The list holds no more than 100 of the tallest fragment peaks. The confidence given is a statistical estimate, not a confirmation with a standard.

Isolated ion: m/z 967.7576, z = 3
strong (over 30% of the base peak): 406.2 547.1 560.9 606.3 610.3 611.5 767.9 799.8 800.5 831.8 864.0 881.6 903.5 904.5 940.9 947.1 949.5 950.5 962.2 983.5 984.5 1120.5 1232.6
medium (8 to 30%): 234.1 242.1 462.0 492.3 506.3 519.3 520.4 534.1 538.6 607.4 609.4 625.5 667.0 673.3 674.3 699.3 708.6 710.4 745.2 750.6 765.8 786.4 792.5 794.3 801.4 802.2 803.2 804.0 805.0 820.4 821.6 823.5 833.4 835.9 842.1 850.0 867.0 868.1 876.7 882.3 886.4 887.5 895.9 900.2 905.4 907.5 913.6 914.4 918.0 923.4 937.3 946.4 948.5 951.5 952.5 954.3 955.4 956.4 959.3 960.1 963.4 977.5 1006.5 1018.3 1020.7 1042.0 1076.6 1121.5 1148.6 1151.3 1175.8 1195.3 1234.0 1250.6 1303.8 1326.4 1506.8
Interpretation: TREGNDFYHEM(+15.99)SDAGVVNQESLGDSK (99%)
Modified residues: oxidation on M11
Formula: C119H181N35O48S
Theoretical neutral mass: 2900.2519 Da
Explained intensity: 32%
Backbone bonds with an ion: 14 of 25
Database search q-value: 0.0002
Order taken from the database: T1-D6, M11-D13, N18-E20, G23-D24, S25-K26
Labelled peaks:
b16-H2O^2	904.5
b15^2	864.0
b8	983.5
b9^2	560.9
y4	406.2
y6	606.3
b8 13C	984.5
y12	1232.6
b9	1120.5
b13^2	799.8
y10	1076.6
b10^2	625.5
y2	234.1
b7	820.4
y9	977.5
y6 13C	607.4
b16^2	913.6
b7 13C	821.6
b6	673.3
b9 13C	1121.5
b8^2	492.3
b20^2	1148.6
y5	519.3

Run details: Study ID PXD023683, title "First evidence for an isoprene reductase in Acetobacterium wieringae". The sample: organism: enrichment culture (Acetobacterium wieringae and Comamonas sp.); material: cells; medium: H2/bicarbonate minimal medium; treatment: no isoprene; time: 10 days. Proteins were proteolysed with trypsin. For these measurements the instrument was Orbitrap Fusion Lumos and fragmentation was done by HCD. Fragments were measured at unit resolution, so match them within 0.5 m/z.